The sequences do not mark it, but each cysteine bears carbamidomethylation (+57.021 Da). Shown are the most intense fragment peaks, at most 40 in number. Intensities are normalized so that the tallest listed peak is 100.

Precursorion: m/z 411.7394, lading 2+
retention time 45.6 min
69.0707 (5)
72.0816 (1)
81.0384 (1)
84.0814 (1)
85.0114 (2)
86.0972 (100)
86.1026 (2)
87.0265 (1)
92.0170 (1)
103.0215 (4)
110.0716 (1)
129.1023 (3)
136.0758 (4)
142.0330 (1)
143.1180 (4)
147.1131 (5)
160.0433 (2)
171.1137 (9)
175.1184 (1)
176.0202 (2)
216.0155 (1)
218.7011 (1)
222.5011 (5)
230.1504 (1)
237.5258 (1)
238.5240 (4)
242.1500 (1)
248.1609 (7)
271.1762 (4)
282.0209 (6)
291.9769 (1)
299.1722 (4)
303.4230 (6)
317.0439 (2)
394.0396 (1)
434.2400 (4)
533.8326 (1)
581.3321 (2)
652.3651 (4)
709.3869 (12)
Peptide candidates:
  IGAGIYTK 99%
Molecular formula: C38H63N9O11
Calculated monoisotopic mass: 821.4647 Da
Share of listed intensity explained: 73%
Backbone bonds with an ion: 6 of 7
Protein's organism: Drosophila virilis
Neutral mass: 821.464 Da
Residues the ladder does not order: I5-Y6
Labelled peaks:
immonium K-NH3	84.0814
immonium L/I	86.0972
y1-H2O	129.1023
immonium Y	136.0758
a2	143.1180
y1	147.1131
b2	171.1137
y2-H2O	230.1504
b3	242.1500
y2	248.1609
a4	271.1762
b4	299.1722
y5	581.3321
y6	652.3651
y7	709.3869

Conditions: The biological material was derived from Drosophila virilis. The sample: treatment: FLAG pull-down of MSL2vir-FLAG; extract: anti-FLAG affinity purification, on-bead tryptic digest. Digestion: trypsin. Spectra from Q Exactive HF, fragmentation method HCD.